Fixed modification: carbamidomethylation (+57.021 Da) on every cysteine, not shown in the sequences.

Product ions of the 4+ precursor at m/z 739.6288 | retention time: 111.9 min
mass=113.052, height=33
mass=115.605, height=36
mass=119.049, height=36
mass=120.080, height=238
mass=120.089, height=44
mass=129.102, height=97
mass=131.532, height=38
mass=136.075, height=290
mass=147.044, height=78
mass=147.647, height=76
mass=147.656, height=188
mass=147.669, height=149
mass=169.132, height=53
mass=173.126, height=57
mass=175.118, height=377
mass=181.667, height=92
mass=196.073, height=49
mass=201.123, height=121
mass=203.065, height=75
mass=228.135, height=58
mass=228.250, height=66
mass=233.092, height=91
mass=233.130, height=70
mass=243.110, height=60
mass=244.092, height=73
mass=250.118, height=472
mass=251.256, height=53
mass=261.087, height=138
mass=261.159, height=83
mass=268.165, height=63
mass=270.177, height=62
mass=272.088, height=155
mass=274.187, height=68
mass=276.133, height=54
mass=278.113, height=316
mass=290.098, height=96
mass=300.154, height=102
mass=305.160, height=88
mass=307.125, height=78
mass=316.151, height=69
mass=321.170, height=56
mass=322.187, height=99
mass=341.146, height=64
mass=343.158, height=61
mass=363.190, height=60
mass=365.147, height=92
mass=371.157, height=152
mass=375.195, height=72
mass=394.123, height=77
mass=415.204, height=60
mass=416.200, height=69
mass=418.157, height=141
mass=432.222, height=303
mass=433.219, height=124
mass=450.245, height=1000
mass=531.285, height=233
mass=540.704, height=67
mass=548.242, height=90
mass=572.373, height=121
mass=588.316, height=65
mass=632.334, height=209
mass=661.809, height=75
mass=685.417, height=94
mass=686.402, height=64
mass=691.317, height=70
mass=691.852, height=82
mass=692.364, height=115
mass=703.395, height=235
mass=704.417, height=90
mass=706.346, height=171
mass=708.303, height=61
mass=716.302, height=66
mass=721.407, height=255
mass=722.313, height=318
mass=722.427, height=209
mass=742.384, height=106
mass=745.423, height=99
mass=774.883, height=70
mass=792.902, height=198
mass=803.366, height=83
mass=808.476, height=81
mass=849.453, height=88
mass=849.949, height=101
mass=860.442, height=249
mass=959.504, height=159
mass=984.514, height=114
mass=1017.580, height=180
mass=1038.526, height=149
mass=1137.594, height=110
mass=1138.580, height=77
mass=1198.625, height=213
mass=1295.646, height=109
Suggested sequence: SDSVLSDSSPVAILTTSSAVDDVVQHVAR - good, 90%
Calculated monoisotopic mass: 2954.4833 Da | Error: +1.0 ppm | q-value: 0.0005 | Source protein: Long-chain-fatty-acid--AMP ligase FadD28 (fadD28, P9WQ59) | Organism: Mycobacterium tuberculosis | Residues the ladder does not order: S1-D2, V4-I13, S18-A19, V23-A28
Assigned peaks: y1 175.118, b2 203.065, y4-NH3^2 233.130, b3-H2O 272.088, b3 290.098, b4-H2O 371.157, y13^2 691.852, y14^2 742.384, y15^2 792.902, y7 808.476, y16^2 849.453, y16^2 iso1 849.949, y9 1038.526, y10 1137.594, y12 1295.646

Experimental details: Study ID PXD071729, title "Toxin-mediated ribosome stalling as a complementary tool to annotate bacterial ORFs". The specimen is from Mycobacterium tuberculosis H37Rv. Enzymatic digestion was performed using trypsin. Spectra were acquired on Orbitrap Eclipse.